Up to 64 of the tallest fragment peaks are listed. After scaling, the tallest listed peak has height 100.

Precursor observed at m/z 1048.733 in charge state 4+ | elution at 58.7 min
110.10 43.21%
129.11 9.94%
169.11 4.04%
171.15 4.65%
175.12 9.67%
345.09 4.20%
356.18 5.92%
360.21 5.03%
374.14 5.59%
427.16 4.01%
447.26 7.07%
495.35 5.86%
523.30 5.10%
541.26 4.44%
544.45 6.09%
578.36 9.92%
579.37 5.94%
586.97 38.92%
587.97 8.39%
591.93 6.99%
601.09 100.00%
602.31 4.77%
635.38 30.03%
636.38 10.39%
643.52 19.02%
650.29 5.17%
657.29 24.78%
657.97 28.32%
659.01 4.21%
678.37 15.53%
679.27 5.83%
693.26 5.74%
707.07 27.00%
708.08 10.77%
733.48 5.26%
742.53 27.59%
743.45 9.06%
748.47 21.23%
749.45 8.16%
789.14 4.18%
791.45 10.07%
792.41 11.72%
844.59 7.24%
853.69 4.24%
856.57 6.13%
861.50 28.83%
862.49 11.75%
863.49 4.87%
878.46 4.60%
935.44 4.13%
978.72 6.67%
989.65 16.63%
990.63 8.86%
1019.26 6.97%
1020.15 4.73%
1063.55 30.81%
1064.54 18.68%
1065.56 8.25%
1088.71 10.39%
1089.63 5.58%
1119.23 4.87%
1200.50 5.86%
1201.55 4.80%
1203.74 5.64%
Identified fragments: H immonium (110.10), y1 (175.12), b4 (345.09), y3 (360.21), y4 (447.26), y9(2+) (495.35), b6-18 (523.30), b6 (541.26), y5 (578.36), b12(2+) (601.09), y6 (635.38), y6 iso1 (636.38), a7 (650.29), b13(2+) (657.29), b7 (678.37), b7 iso1 (679.27), b14(2+) (707.07), b15(2+) (742.53), y7 (748.47), y7 iso1 (749.45), y14(2+) (789.14), b8 (791.45), b17(2+) (856.57), y8 (861.50), y8 iso1 (862.49), b9 (878.46), b10 (935.44), b19(2+) (978.72), y9 (989.65), y9 iso1 (990.63), b11 (1063.55), b11 iso1 (1064.54), y10 (1088.71), y10 iso1 (1089.63), y20(2+) (1119.23), b12 (1200.50), b12 iso1 (1201.55), y11 (1203.74)
Ranking:
1. C(+39.99)GSGPVHISGQHLVAVEEDAESEDEDEEDVKLLGMSGKR, 70%

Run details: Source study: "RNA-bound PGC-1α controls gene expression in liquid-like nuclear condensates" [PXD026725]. Species sampled: Mus musculus. Enzymatic digestion was performed using trypsin. The fragment scans are low resolution (about ±0.5 m/z).